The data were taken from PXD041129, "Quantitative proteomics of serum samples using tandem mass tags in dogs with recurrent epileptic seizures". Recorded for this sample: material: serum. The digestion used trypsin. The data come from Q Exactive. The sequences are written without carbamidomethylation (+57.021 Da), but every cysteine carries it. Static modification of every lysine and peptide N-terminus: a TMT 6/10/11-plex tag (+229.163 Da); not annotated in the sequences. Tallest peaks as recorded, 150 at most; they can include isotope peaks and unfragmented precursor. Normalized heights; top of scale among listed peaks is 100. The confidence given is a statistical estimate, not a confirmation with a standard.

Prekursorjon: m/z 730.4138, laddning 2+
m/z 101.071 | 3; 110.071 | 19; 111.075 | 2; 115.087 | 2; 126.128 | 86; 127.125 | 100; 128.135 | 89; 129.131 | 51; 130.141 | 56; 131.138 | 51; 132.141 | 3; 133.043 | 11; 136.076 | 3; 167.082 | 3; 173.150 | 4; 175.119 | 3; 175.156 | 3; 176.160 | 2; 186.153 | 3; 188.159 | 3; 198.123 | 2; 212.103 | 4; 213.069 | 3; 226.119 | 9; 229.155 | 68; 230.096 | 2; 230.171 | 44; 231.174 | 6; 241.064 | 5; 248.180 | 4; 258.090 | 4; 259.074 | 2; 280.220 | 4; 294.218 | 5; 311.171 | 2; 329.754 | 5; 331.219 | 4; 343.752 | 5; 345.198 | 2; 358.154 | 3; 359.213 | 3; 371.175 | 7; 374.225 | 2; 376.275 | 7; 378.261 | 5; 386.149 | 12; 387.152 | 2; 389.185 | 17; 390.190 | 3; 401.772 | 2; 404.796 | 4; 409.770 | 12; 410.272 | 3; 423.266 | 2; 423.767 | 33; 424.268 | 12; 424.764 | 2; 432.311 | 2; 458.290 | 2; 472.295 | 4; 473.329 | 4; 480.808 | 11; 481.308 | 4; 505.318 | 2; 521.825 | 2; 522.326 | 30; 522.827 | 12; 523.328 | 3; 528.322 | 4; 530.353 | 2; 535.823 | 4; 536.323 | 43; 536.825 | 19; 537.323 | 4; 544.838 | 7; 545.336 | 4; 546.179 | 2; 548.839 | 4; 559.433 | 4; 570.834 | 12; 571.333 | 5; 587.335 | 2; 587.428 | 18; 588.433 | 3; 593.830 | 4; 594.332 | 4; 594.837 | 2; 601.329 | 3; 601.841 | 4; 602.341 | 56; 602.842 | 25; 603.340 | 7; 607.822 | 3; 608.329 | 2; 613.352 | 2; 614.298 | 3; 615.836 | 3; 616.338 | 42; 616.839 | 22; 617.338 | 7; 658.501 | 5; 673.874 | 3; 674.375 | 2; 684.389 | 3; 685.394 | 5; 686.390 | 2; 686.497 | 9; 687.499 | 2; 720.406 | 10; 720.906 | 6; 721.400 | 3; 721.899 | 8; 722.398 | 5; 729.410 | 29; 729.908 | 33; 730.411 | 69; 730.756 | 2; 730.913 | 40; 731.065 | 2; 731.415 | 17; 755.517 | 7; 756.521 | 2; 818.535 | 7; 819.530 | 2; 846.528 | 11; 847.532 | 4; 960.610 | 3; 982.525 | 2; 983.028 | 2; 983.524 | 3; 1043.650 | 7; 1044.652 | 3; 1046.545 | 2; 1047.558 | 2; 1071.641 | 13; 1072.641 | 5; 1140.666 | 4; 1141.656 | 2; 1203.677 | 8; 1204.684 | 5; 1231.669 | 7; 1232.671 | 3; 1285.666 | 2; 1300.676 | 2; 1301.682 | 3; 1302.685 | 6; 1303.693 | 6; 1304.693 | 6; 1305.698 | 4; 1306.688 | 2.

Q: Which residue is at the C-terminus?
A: Leucine or isoleucine, written L/I.

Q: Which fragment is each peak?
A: 101.07 imm Q; 126.13 tag reporter; 127.13 tag reporter; 128.14 tag reporter; 129.13 tag reporter; 130.14 tag reporter; 131.14 tag reporter; 132.14 tag reporter+i; 133.04 imm C(cam); 229.16 y2; 230.17 whole tag; 231.17 whole tag+i; 371.18 y3-H2O; 386.15 int. CPQ; 387.15 int. CPQ+i; 389.19 y3; 390.19 y3+i; 472.30 b4^2; 536.32 b5^2; 536.83 b5^2+i; 537.32 b5^2+2i; 546.18 int. CPQC; 559.43 a1; 587.43 b1; 588.43 b1+i; 607.82 b6-NH3^2; 608.33 b6-NH3^2+i; 614.30 y5; 616.34 b6^2; 616.84 b6^2+i; 617.34 b6^2+2i; 658.50 a2; 686.50 b2; 687.50 b2+i; 721.90 precursor-NH3^2; 722.40 precursor-NH3^2+i; 730.41 precursor^2; 730.91 precursor^2+i; 731.42 precursor^2+2i; 818.54 a3; 846.53 b3; 847.53 b3+i; 1043.65 a5; 1044.65 a5+i; 1071.64 b5; 1072.64 b5+i; 1203.68 a6; 1204.68 a6+i; 1231.67 b6; 1232.67 b6+i

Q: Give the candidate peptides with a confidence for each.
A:
  KVCPQCPL (0.98)